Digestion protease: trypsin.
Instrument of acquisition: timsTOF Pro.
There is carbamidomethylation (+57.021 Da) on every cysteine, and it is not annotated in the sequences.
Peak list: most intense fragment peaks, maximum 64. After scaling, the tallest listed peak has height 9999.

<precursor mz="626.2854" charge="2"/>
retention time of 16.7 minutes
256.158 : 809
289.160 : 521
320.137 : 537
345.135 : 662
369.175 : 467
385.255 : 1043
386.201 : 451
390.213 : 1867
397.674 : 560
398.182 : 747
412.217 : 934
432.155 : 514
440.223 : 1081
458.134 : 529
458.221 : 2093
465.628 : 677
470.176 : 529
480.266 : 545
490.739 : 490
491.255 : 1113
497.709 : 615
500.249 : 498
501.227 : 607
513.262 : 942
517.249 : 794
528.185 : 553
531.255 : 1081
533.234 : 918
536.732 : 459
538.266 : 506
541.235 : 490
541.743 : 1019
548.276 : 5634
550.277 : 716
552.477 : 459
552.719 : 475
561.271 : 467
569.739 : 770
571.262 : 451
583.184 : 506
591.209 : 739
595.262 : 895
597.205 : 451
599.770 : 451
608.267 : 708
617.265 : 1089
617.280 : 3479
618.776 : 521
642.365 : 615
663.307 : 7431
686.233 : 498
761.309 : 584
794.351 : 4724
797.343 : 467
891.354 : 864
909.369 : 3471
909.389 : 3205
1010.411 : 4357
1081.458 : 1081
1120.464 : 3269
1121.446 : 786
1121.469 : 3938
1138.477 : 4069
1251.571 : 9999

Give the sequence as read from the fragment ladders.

Precursor: m/z 626.2854; charge: 2+; neutral mass: 1250.556 Da.

y ladder as read from the C-terminus, with water plus a proton (19.018) as the base:
y2 289.160: +270.142 = a gap that may be N + R (this step gives no order)
y3 390.213: +101.053 = T
y4 491.255: +101.042 = T
y5 548.276: +57.021 = G
y6 663.307: +115.031 = a gap consistent with D
y7 794.351: +131.044 = M
y8 909.369: +115.018 = D
y9 1010.411: +101.042 = T
y10 1081.458: +71.047 = A
y11 1138.477: +57.019 = G
From the end of the y ladder to the whole peptide (MH+): 113.09 = L/I

We read the b series from the N-terminus, starting from a proton (1.007):
b? 458.221: +457.214 = a gap (residues unknown)
b? 761.309: +303.088 = a gap (residues unknown)

Combined: LGATDM[115.031 Da]GTT[270.142 Da]. These steps give only the mass of each gap. L is written for L/I.

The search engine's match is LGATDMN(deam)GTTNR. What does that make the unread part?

Gap 115.031 -> N(deam) (115.027)
Gap 270.142 -> NR (270.144)
Its calculated mass is 1250.556 Da, and the precursor gives 1250.556.

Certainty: very strong, 99%
Fragment assignments: 289.160 (y2 +NR), 390.213 (y3 +T), 491.255 (y4 +T), 548.276 (y5 +G), 663.307 (y6 +N(deam)), 794.351 (y7 +M), 397.674 (y7++), 909.369 (y8 +D), 1010.411 (y9 +T), 1081.458 (y10 +A), 541.235 (y10++), 1138.477 (y11 +G), 569.739 (y11++), 458.221 (b5), 761.309 (b8 +MN(deam)G), 531.255 (y5-NH3), 891.354 (y8-H2O), 1120.464 (y11-H2O), 1121.446 (y11-NH3), 571.262 (b6-H2O), 617.280 (p-H2O++), 1121.469 (y11-H2O 13C)